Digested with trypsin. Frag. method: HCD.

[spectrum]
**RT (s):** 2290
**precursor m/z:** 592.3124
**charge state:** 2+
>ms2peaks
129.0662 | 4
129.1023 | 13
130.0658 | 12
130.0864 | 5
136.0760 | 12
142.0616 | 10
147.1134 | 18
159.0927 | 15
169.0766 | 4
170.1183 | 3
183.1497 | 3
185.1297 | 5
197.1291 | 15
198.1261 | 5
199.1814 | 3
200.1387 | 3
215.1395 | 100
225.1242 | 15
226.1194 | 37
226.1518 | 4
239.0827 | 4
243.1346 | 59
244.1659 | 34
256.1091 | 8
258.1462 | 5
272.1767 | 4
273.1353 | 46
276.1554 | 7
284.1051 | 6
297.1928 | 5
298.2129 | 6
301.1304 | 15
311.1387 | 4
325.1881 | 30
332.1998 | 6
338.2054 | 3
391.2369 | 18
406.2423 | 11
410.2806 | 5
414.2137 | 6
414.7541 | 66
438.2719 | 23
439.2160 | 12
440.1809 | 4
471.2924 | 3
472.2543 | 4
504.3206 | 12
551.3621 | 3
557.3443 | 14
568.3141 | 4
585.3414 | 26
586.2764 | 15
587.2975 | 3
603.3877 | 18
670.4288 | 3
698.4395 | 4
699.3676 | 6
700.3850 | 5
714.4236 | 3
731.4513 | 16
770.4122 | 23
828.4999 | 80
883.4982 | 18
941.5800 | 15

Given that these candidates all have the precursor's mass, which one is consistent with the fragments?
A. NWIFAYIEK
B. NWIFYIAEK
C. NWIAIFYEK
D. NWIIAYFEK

Candidate C. Matched b and y ion counts: 6 for A, 6 for B, 9 for C and 7 for D.

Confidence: very high, 99%
What each peak is:
129.1023	y(1)-H2O
130.0864	y(1)-NH3
136.0760	imm(Y)
147.1134	y(1)
159.0927	imm(W)
258.1462	y(2)-H2O
273.1353	a(2)
276.1554	y(2)
284.1051	b(2)-NH3
298.2129	IAI internal
301.1304	b(2)
332.1998	AIF internal
414.2137	b(3)
439.2160	y(3)
440.1809	FYE internal
586.2764	y(4)
699.3676	y(5)
770.4122	y(6)
883.4982	y(7)
Probable co-eluting peptide: EILPQVLFPK (2+, m/z 592.36): b(2) 243.1346, y(2) 244.1659, y(3) 391.2369, y(4) 504.3206, y(5) 603.3877, y(7) 828.4999, y(8) 941.5800